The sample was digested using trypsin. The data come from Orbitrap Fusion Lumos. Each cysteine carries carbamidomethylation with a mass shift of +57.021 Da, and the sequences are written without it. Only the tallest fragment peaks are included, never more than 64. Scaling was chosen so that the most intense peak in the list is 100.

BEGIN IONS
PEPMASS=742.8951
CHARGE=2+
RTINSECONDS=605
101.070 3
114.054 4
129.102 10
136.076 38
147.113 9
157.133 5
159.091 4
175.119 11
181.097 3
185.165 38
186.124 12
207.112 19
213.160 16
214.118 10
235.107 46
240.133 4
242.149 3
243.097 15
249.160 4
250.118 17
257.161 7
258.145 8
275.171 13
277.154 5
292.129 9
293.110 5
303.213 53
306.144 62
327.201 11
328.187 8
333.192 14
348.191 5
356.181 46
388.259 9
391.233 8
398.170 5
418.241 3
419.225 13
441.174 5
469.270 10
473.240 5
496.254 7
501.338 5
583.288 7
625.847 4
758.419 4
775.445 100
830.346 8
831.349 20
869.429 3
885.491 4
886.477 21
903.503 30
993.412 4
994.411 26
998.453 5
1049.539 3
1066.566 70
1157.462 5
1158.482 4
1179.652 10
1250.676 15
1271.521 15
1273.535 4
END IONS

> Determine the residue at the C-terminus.
R (arginine).

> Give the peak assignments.
175.119 (y(1)) | 303.213 (y(2)) | 418.241 (y(3)) | 775.445 (y(6)) | 903.503 (y(7)) | 1066.566 (y(8)) | 1179.652 (y(9)) | 1250.676 (y(10)) | 625.847 (y(10)^2+) | 235.107 (b(2)) | 306.144 (b(3)) | 419.225 (b(4)) | 758.419 (y(6)-NH3) | 885.491 (y(7)-H2O) | 886.477 (y(7)-NH3) | 1049.539 (b(9)-H2O) | 207.112 (a(2)) | 391.233 (a(4)) | 249.160 (int(LY-CO)) | 277.154 (int(LY)) | 292.129 (int(YQ)) | 348.191 (int(ALY)) | 473.240 (int(PLFD)) | 101.070 (Imm-Q) | 136.076 (Imm-Y)

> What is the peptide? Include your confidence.
#1 YAALYQPLFDKR 99%

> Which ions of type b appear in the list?
b2, b3 and b4.

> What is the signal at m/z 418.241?
At m/z 418.241: y(3), corresponding to the last 3 residues (DKR), charge 1+.

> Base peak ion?
The peak at m/z 775.445 belongs to y(6), i.e. the last 6 residues (PLFDKR), charge 1+.

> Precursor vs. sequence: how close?
Compared with the calculated m/z (742.8985), the error amounts to -4.5 ppm.